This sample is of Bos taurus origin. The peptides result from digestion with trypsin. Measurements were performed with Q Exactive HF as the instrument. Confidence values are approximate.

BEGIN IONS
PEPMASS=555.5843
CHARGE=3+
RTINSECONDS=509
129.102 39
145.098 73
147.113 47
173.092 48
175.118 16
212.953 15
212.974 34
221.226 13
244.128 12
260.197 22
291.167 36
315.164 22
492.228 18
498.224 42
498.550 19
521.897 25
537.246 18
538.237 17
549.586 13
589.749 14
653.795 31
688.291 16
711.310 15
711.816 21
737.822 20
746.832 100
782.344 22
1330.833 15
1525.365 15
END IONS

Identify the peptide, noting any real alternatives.
TAADKDRGEEDADGSK, probability 0.99

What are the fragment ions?
129.102 [y1-H2O] | 145.098 [a2] | 147.113 [y1] | 173.092 [b2] | 244.128 [b3] | 291.167 [y3] | 315.164 [int ADK] | 498.224 [y14³⁺] | 521.897 [y15³⁺] | 537.246 [b10²⁺] | 549.586 [parent-H2O³⁺] | 589.749 [y11²⁺] | 653.795 [y12²⁺] | 711.310 [y13²⁺] | 711.816 [y13²⁺ M+1] | 737.822 [y14-H2O²⁺] | 746.832 [y14²⁺] | 782.344 [y15²⁺]